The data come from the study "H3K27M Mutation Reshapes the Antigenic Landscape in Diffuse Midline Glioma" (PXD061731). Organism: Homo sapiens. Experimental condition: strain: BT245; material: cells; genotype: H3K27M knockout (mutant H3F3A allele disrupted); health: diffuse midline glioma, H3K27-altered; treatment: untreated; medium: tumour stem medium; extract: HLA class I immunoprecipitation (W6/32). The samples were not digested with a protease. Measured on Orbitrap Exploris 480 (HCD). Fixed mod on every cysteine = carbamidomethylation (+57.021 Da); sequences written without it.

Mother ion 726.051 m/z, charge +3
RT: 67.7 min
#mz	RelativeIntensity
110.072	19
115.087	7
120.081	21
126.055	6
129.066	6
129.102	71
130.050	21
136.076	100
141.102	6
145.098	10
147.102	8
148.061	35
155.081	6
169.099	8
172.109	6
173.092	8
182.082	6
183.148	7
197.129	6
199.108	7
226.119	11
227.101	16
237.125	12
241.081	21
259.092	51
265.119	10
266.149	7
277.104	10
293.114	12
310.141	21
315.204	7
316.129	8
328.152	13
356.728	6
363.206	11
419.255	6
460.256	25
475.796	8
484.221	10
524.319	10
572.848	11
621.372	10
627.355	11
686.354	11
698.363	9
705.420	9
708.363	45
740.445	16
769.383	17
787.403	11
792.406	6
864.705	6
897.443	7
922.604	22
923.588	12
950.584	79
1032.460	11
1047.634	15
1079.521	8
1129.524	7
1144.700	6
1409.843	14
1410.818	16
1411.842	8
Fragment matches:
y1 +E 148.061
y2 +E 277.104
y9 1032.460
y10 +P 1129.524
b2 +TA 173.092
b6 627.355
b7 +I 740.445
b8^2+ +P 419.255
b9 +L 950.584
b9^2+ 475.796
b10 +P 1047.634
b10^2+ 524.319
b11 +P 1144.700
b11^2+ 572.848
b12^2+ +P 621.372
b14 +PA 1409.843
b14^2+ 705.420
y1-H2O 130.050
y2-H2O 259.092
b2-H2O 155.081
a2 145.098
int. AG 129.066
int. PA-CO 141.102
int. PA 169.099
int. TY-CO 237.125
int. TY 265.119
int. PPA 266.149
int. YE 293.114
int. PET-H2O 310.141
int. PET 328.152
int. PPPA 363.206
int. PPPPA 460.256
imm Y 136.076
Candidates, best first:
  TAGIQRIPLPPPPAPETYEE, very high
Mods: none; Elemental formula: C99H154N24O31; Intensity explained: 58%; Backbone bonds with an ion: 11 of 19; Protein: KH domain-containing, RNA-binding, signal transduction-associated protein 1 (KHDRBS1, Q07666); Species: Homo sapiens; Stretches of unproven order: T1-A2, G3-R6, P13-A14, P15-Y18